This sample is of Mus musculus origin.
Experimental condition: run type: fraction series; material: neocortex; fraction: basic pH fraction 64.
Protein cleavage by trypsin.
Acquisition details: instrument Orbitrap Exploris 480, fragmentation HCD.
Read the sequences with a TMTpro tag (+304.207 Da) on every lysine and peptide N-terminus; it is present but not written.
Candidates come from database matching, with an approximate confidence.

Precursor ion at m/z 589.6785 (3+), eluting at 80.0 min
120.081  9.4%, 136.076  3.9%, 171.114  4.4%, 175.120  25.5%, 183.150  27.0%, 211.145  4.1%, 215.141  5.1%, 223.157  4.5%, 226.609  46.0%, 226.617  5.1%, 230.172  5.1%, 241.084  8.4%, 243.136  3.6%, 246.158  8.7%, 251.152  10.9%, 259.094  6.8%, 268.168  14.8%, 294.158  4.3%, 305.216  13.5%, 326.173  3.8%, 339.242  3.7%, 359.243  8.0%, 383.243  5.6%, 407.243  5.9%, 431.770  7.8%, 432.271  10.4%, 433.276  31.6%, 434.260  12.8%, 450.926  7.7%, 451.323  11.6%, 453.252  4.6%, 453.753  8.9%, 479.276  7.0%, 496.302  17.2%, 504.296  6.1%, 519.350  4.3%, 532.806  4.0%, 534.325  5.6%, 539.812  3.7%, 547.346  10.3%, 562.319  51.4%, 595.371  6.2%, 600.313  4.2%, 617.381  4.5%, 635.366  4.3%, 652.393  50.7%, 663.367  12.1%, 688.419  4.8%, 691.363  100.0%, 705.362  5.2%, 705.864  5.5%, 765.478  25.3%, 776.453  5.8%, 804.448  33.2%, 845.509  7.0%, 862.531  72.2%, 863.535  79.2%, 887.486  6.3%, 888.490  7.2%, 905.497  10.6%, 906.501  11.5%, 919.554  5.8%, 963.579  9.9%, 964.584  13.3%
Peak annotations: 175.12 y1 +R; 246.16 y2 +A; 359.24 y3 +L; 496.30 y4 +H; 595.37 y5 +V; 652.39 y6 +G; 765.48 y7 +L; 383.24 y7++; 862.53 y8 +P; 431.77 y8++; 963.58 y9 +T; 433.28 b1 +Q; 562.32 b2 +E; 691.36 b3 +E; 804.45 b4 +L; 905.50 b5 +T; 479.28 y4-NH3; 635.37 y6-NH3; 845.51 y8-NH3; 887.49 b5-H2O; 534.33 a2; 663.37 a3; 776.45 a4; 171.11 int LG; 183.15 int PL-CO; 211.15 int PL; 215.14 int LT; 223.16 int HL-CO; 241.08 int EE-H2O; 243.14 int EL; 251.15 int HL; 259.09 int EE; 268.17 int PLG; 294.16 int GVH; 407.24 int LGVH; 504.30 int PLGVH; 617.38 int PLGVHL; 305.22 whole tag; 863.54 y8 13C; 906.50 b5 13C
Top hit: QEELTPLGVHLAR
Conf.: firm, 99%
Mods: only the fixed ones
Chemical formula: C72[13C]7H132N20[15N]2O23
Explained intensity: 78%
Bond coverage: 12 of 12
Protein match: ATP-dependent DNA/RNA helicase DHX36 (Dhx36, Q8VHK9)
Position in protein: 676-688